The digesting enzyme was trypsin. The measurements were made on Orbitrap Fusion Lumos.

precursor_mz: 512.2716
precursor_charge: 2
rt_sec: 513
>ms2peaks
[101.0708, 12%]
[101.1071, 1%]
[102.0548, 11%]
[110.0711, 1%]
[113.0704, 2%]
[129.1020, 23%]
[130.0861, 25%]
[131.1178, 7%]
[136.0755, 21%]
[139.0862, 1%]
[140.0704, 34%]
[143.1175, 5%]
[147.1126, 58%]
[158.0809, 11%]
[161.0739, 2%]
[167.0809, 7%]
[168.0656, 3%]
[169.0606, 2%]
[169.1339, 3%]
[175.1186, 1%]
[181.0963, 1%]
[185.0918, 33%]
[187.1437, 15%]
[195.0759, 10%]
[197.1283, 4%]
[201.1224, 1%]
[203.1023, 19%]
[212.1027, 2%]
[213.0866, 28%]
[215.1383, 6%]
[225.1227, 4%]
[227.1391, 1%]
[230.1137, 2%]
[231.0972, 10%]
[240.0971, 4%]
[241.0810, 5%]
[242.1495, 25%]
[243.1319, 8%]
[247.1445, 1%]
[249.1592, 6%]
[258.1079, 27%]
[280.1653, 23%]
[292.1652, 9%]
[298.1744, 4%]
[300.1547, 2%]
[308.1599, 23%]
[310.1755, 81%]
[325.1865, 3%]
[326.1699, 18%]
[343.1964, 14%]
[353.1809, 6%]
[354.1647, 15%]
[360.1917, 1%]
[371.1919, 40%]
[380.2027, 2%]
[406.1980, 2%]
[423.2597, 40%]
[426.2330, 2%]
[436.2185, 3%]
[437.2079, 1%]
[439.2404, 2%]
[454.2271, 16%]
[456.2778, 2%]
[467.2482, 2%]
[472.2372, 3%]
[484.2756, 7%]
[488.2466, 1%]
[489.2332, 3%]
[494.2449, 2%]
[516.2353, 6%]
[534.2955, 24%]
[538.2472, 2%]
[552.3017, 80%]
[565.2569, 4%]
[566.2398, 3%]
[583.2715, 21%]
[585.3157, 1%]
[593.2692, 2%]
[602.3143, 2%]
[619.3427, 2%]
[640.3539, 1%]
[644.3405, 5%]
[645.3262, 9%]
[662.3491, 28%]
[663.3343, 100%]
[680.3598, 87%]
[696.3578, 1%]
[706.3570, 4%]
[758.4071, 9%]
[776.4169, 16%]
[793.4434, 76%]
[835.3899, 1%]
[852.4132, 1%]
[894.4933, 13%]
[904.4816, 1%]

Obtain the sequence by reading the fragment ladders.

With m/z 512.2716 and charge 2+, the precursor has a neutral mass of 1022.529 Da.

With water plus a proton (19.018) as the starting point, the y ladder from the C-terminus reads:
y1 147.1126: +128.0948 = K
y2 310.1755: +163.0629 = Y
y3 423.2597: +113.0842 = L/I
y4 552.3017: +129.0420 = E
y5 680.3598: +128.0581 = Q
y6 793.4434: +113.0836 = L/I
y7 894.4933: +101.0499 = T
End of the y ladder to MH+: 129.04 = E

b series (read from the N-terminus; start 1.007, a proton):
b2 231.0972: +230.0899 = a gap consistent with E + T, or M + V
b4 472.2372: +241.1400 = a gap consistent with L/I + Q

Peptide: ETLQELYK | calculated mass: 1022.528 Da. The steps do not tell L from I, so the letters chosen there are not shown by the ladders.

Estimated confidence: almost certain
Fragment matches:
147.1126 y(1)
310.1755 y(2)
423.2597 y(3)
552.3017 y(4)
680.3598 y(5)
793.4434 y(6)
894.4933 y(7)
231.0972 b(2)
472.2372 b(4)
129.1020 y(1)-H2O
130.0861 y(1)-NH3
292.1652 y(2)-H2O
534.2955 y(4)-H2O
662.3491 y(5)-H2O
663.3343 y(5)-NH3
776.4169 y(6)-NH3
439.2404 y(7)-NH3++
213.0866 b(2)-H2O
326.1699 b(3)-H2O
454.2271 b(4)-H2O
583.2715 b(5)-H2O
696.3578 b(6)-H2O
102.0548 a(1)
203.1023 a(2)
187.1437 int TL-CO
197.1283 int TL-H2O
215.1383 int TL
225.1227 int EL-H2O
230.1137 int QE-CO
240.0971 int QE-H2O
242.1495 int LQ
243.1319 int EL
258.1079 int QE
325.1865 int TLQ-H2O
343.1964 int TLQ
353.1809 int LQE-H2O
371.1919 int LQE
406.1980 int ELY
484.2756 int LQEL
101.0708 imm(Q)
101.1071 imm(K)
136.0755 imm(Y)